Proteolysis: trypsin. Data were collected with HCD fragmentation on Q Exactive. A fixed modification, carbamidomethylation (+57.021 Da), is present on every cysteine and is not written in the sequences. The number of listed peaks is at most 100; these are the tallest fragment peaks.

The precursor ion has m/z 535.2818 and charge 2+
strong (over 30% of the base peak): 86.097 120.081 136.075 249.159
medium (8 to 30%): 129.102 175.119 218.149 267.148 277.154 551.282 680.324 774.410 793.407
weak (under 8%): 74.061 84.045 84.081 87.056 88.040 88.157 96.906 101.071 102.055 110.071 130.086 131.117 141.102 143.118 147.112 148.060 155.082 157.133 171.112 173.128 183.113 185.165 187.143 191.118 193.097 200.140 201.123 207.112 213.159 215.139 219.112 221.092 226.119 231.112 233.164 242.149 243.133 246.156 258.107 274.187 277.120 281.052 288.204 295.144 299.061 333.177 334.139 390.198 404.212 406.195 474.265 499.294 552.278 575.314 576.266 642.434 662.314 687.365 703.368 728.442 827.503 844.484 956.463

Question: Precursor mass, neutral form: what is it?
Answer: Result 1068.549 Da; calc: (m/z − 1.00728) × 2.

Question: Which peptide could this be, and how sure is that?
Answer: IYIEFADAK (99%)

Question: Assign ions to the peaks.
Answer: y1 = 147.112, y2 = 218.149, y3 = 333.177, y4 = 404.212, y5 = 551.282, y6 = 680.324, y7 = 793.407, y8 = 956.463, b2 = 277.154, y1-H2O = 129.102, y1-NH3 = 130.086, y2-H2O = 200.140, y2-NH3 = 201.123, y6-H2O = 662.314, a2 = 249.159, internal FA-CO = 191.118, internal IE-CO = 215.139, internal FA = 219.112, internal IE = 243.133, internal ADA = 258.107, internal EF = 277.120, internal FAD = 334.139, internal IEF = 390.198, internal YIE = 406.195, immonium E-H2O = 84.045, immonium K-NH3 = 84.081, immonium L/I = 86.097, immonium D = 88.040, immonium E = 102.055, immonium F = 120.081, immonium Y = 136.075

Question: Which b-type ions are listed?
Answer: b2.

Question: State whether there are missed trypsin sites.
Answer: No site was missed.